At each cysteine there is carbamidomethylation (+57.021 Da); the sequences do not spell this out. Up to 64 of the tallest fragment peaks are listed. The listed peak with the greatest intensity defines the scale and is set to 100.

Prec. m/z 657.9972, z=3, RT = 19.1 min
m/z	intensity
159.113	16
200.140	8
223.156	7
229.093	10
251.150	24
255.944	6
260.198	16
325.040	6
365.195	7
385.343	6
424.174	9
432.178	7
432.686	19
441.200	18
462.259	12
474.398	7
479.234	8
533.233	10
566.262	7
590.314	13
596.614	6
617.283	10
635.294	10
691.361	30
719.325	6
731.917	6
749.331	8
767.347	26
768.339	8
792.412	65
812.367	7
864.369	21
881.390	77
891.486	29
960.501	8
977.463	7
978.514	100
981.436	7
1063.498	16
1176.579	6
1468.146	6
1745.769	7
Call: LHNNSSNNISVTTQSDIK [firm]
PTMs: none; Molecular formula: C80H134N26O32; Theoretical neutral mass: 1970.9657 Da; Precursor error: +2.0 ppm; Matched intensity: 79%; Cleavages seen: 13 of 17; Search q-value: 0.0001; Observed mass: 1970.970 Da
Explained peaks: a2 at 223.16; int NN at 229.09; b2 at 251.15; y2 at 260.20; b3 at 365.20; b8-NH3^2 at 432.69; b8^2 at 441.20; y4 at 462.26; b4 at 479.23; b5 at 566.26; y5 at 590.31; b6-H2O at 635.29; y6 at 691.36; b7-H2O at 749.33; b7 at 767.35; y7 at 792.41; b8-NH3 at 864.37; b8 at 881.39; y8 at 891.49; y9-H2O at 960.50; b9-NH3 at 977.46; y9 at 978.51; b10-H2O at 1063.50

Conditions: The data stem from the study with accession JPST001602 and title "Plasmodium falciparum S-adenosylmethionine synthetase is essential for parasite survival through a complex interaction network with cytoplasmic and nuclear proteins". Sample conditions: organism: Plasmodium falciparum; strain: NF54; extract: streptavidin pull-down of biotinylated proteins; method: nanoLC-MS/MS Orbitrap Exploris 480 DDA positive mode. The digest was prepared with trypsin. Ion dissociation was performed by HCD.